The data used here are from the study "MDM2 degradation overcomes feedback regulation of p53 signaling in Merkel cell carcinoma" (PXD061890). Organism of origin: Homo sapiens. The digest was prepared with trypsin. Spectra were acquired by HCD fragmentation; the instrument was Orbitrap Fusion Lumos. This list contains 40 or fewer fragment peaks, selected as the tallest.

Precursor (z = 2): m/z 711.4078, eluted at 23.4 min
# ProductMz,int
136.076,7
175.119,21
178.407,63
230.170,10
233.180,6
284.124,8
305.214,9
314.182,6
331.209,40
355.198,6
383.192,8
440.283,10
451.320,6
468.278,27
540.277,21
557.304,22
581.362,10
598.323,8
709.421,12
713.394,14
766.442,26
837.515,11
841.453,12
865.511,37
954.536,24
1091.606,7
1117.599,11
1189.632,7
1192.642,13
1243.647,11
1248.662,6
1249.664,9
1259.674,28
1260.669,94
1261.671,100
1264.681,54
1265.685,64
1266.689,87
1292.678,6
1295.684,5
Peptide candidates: {"[TMTpro]-YLQGVPEGVR": "very strong, 99%"}
Mods: a TMTpro tag on the N-terminus; Chemical formula: C58[13C]7H105N15[15N]2O18; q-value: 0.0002; Organism: Homo sapiens; Neutral mass: 1420.801 Da
Peak identities: 175.12 = y1, 331.21 = y3, 557.30 = y5, 713.39 = y7, 841.45 = y8, 954.54 = y9, 468.28 = b1, 581.36 = b2, 709.42 = b3, 766.44 = b4, 865.51 = b5, 1091.61 = b7, 314.18 = y3-NH3, 540.28 = y5-NH3, 440.28 = a1, 837.52 = a5, 284.12 = int(PEG), 383.19 = int(GVPE), 136.08 = immonium Y, 305.21 = whole tag